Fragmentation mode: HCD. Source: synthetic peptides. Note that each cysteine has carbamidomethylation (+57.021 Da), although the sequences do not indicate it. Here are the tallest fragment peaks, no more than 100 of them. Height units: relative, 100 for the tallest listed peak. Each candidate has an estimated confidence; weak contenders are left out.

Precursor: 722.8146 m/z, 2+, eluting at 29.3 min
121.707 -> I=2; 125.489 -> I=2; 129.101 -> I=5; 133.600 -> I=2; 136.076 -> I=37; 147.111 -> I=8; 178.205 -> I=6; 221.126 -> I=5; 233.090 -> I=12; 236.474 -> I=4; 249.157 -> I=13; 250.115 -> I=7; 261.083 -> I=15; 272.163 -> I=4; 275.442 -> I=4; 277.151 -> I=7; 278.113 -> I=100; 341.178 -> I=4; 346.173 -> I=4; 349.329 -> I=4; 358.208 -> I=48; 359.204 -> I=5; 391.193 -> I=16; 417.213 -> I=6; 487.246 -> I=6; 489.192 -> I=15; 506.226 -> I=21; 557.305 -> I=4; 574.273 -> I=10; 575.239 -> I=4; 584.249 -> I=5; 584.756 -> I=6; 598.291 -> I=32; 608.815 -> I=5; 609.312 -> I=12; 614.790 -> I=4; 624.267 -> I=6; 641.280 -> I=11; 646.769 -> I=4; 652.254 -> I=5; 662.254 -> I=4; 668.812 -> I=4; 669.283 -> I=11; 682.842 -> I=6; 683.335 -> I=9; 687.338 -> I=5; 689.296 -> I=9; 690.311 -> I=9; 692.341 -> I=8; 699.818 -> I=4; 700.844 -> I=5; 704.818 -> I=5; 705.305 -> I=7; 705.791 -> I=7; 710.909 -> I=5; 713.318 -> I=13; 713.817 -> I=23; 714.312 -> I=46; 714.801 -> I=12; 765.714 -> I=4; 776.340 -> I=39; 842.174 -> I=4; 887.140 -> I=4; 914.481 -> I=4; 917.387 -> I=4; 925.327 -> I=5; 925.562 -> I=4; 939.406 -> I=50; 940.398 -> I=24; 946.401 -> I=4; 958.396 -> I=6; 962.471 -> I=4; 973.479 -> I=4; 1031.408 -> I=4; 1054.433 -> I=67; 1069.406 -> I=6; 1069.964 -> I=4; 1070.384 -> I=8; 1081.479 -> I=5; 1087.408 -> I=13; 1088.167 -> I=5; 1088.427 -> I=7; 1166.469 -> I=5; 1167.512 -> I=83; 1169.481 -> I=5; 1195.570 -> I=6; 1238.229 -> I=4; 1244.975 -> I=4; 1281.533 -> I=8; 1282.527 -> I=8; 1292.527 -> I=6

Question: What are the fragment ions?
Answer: {"y1-H2O": 129.101, "imm Y": 136.076, "y1": 147.111, "a2": 250.115, "b2-NH3": 261.083, "b2": 278.113, "y3-NH3": 341.178, "y3": 358.208, "b3": 391.193, "y4": 487.246, "b4-NH3": 489.192, "b4": 506.226, "y5": 574.273, "y11++": 641.280, "b5-NH3": 652.254, "b5": 669.283, "precursor-H2O++": 713.817, "precursor-NH3++": 714.312, "y7": 776.340, "y8": 939.406, "b8": 958.396, "y9": 1054.433, "b9-H2O": 1069.406, "b9-NH3": 1070.384, "b9": 1087.408, "b10-H2O": 1166.469, "y10": 1167.512}

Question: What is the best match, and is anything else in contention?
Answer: YNLDYSDSEPNK [near certain]

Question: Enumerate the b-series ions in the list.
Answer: b2, b3, b4, b5, b8 and b9.

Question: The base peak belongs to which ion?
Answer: The signal at m/z 278.113 is annotated b2: the first 2 residues (YN), charge 1+.